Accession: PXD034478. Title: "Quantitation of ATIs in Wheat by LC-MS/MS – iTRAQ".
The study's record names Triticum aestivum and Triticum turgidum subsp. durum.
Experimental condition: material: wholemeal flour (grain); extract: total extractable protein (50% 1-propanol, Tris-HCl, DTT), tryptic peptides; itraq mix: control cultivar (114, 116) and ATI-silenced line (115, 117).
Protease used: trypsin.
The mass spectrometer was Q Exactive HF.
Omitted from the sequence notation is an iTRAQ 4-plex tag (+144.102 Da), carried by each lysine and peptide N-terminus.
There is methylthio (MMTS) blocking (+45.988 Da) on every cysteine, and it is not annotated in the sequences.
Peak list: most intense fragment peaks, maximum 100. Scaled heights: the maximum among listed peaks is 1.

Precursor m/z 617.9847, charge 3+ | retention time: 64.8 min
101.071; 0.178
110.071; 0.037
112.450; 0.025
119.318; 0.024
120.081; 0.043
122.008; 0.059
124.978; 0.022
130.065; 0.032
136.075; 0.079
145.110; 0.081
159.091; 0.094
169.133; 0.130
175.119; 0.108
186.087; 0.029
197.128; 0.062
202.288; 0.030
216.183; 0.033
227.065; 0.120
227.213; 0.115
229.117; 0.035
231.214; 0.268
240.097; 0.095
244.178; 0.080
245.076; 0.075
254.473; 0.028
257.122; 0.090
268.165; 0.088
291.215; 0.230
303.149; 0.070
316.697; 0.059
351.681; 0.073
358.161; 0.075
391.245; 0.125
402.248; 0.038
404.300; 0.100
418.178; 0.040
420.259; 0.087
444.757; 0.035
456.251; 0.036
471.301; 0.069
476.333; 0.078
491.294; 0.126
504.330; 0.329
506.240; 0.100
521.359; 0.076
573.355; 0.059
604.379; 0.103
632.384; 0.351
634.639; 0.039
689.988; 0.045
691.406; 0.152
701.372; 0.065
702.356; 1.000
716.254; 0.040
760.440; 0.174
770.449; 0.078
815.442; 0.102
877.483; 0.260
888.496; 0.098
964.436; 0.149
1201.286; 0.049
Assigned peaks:
- y(1), 175.119
- y(4), 506.240
- y(6), 702.356
- y(6)^2, 351.681
- y(7), 815.442
- y(8), 964.436
- b(1), 244.178
- b(2), 391.245
- b(3), 504.330
- b(4), 632.384
- b(5), 760.440
- b(6), 888.496
- y(3)-NH3, 418.178
- a(1), 216.183
- a(3), 476.333
- internal PV-CO, 169.133
- internal PV, 197.128
- internal QQ, 257.122
- internal PVA, 268.165
- imm Q, 101.071
- imm F, 120.081
- whole tag, 145.110
Plausible peptides:
1) VFLQQQCIPVAMQ[Deamidated]R 95%
Mods: deamidation on Q13 | Chemical formula: C78[13C]3H134N21[15N]O21S3 | Theoretical neutral mass: 1850.9327 Da | Error: -0.2 ppm | Matched intensity: 53% | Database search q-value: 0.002 | Measured neutral mass: 1850.932 Da | Order not fixed by the main ion series: P9-V10, A11-Q13